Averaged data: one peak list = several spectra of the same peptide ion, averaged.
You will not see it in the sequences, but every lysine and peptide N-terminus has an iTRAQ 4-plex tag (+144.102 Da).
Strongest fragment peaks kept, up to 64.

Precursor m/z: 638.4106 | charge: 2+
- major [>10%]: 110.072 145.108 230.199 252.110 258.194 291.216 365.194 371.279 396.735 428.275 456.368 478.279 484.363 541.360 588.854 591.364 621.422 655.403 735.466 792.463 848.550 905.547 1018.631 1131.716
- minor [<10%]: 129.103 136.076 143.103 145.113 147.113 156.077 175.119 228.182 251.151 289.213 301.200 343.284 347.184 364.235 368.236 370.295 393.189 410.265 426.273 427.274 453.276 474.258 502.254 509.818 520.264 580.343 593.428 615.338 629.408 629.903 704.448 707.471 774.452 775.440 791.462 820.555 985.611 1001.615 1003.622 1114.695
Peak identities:
110.072  H immonium
145.108  tag ion
230.199  a1+
251.151  int IH
252.110  int HN
258.194  b1+
291.216  y1+
343.284  a2+
364.235  int IIH
365.194  int IHN
368.236  b5++
371.279  b2+
396.735  y5++
410.265  y2-H2O+
428.275  y2+
453.276  y6++
456.368  a3+
478.279  int IIHN
484.363  b3+
502.254  int HNIH
509.818  y7++
541.360  y3+
593.428  a4+
621.422  b4+
629.408  parent-H2O++
629.903  parent-NH3++
655.403  y4+
707.471  a5+
735.466  b5+
775.440  y5-NH3+
792.463  y5+
820.555  a6+
848.550  b6+
905.547  y6+
985.611  b7+
1018.631  y7+
Possible peptides:
- IIIHNIHK - 99%
Monoisotopic mass: 1274.8067 Da
Backbone bonds with an ion: 7 of 7
Order not shown by the fragments: none

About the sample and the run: The material is from Plasmodium falciparum. Tandem mass spectra were obtained by HCD.